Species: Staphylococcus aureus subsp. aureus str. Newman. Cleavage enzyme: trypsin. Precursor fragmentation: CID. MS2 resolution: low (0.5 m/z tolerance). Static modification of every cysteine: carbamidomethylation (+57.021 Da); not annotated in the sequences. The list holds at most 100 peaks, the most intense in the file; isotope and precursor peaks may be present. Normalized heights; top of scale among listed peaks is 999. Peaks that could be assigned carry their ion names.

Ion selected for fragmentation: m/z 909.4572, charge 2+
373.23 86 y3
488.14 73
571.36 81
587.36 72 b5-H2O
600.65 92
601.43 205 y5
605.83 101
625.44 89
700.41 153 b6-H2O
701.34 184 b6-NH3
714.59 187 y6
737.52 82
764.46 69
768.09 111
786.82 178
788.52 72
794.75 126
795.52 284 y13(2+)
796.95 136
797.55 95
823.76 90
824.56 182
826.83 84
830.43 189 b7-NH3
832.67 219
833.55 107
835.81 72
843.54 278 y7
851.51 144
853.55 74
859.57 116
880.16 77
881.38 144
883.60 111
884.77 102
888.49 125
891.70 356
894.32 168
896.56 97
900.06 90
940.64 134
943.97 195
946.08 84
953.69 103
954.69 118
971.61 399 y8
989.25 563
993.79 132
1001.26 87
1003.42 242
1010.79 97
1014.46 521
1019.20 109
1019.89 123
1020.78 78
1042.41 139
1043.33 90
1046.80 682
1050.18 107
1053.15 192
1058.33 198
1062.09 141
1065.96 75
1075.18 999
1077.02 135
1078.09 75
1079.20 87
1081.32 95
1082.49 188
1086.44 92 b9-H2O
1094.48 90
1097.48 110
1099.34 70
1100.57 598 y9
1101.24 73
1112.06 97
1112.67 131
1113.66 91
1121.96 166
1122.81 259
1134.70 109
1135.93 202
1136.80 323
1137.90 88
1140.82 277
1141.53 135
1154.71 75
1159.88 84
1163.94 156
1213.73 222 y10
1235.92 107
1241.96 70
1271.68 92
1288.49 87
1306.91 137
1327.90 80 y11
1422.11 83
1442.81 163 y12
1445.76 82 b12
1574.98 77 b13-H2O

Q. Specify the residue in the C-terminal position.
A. Lysine, K.

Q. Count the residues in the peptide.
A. Number of residues: 15.

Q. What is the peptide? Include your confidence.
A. EVFDNLEQEIDLFAK(+8) (99%)

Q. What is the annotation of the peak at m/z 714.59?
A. The ion y6 accounts for m/z 714.59: the last 6 residues (IDLFAK), charge 1+.

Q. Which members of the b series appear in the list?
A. b12.

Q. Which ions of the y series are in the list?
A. y3, y5, y6, y7, y8, y9, y10, y11, y12 and y13.

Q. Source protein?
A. YpoC-like domain-containing protein (NWMN_1362, A0A0H3K8K3), residues 7 to 21.